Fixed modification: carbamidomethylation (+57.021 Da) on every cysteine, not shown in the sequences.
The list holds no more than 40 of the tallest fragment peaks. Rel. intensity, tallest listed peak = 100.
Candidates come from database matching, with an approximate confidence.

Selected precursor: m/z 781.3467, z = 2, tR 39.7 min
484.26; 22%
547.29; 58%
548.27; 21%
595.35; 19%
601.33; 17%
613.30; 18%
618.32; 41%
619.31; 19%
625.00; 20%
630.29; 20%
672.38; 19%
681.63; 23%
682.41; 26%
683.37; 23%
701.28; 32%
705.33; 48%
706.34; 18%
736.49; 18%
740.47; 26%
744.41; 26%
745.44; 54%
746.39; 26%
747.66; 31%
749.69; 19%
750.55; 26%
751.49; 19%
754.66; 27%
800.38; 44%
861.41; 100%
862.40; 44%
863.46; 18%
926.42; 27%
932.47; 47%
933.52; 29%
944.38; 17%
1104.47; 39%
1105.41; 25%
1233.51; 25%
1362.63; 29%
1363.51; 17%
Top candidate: AQEEGDAVGSAWEGR (prob. 0.99)
Mods: none; Calculated monoisotopic mass: 1560.6805 Da; Error: -1.0 ppm; Intensity explained: 65%; Bond coverage: 9 of 14; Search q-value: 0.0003; Protein: Splicing factor 3a (TCDM_01410, V5DQL3); Taxon: Trypanosoma cruzi; Residues whose order the peaks leave open: A1-Q2, G5-D6, W12-R15
Labelled peaks:
861.41 → y8
547.29 → y4
705.33 → y6
932.47 → y9
862.40 → y8+i
800.38 → b8
618.32 → y5
1104.47 → y11
701.28 → b7
933.52 → y9+i
1362.63 → y13
926.42 → b10-H2O
744.41 → y7-H2O
1105.41 → y11+i
1233.51 → y12
548.27 → y4+i
630.29 → b6
619.31 → y5+i
706.34 → y6+i
613.30 → b6-NH3
601.33 → y5-NH3
1363.51 → y13+i
944.38 → b10

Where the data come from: Sampled organism(s): Trypanosoma cruzi Dm28c. The sample: strain: Dm28c; treatment: pull-down bait TcSub2. Cleaved with trypsin. Instrument: LTQ Orbitrap XL ETD. The fragment scans are low resolution (about ±0.5 m/z).